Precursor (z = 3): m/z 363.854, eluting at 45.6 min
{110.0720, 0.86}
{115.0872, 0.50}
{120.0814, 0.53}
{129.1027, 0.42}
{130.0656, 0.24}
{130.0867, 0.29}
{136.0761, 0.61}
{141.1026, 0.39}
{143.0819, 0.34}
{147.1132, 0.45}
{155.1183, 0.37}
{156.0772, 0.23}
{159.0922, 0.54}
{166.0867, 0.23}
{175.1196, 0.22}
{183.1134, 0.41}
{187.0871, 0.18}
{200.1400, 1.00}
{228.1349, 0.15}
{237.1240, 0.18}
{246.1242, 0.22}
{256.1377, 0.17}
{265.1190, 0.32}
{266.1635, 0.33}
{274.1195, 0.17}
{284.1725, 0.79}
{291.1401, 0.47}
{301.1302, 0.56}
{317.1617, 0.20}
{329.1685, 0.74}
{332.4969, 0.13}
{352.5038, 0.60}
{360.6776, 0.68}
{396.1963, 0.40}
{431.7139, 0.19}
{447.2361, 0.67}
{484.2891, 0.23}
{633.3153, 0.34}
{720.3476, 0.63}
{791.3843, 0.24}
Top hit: NLAASWYHK (confidence 0.99)
Modifications: none
Molecular formula: C51H72N14O13
Calculated monoisotopic mass: 1088.5403 Da
Intensity explained: 65%
Bond coverage: 7 of 8
Source protein: Intermembrane lipid transfer protein VPS13C (VPS13C, Q709C8)
Location: 1330-1338
Taxon: Homo sapiens
Fragment assignments:
- H immonium, 110.0720
- internal AA-CO, 115.0872
- y1-H2O, 129.1027
- y1-NH3, 130.0867
- Y immonium, 136.0761
- internal AA, 143.0819
- y1, 147.1132
- W immonium, 159.0922
- a2, 200.1400
- b2, 228.1349
- internal SW-CO, 246.1242
- y2-H2O, 266.1635
- internal SW, 274.1195
- y2, 284.1725
- internal YH, 301.1302
- y4^2, 317.1617
- y5^2, 360.6776
- y6^2, 396.1963
- y7^2, 431.7139
- y3, 447.2361
- y4, 633.3153
- y5, 720.3476
- y6, 791.3843

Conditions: Organism(s): Homo sapiens. Experimental condition: material: bladder tissue; method: LC-MS/MS, Q Exactive HF. Protein cleavage by trypsin. The fragmentation method was HCD.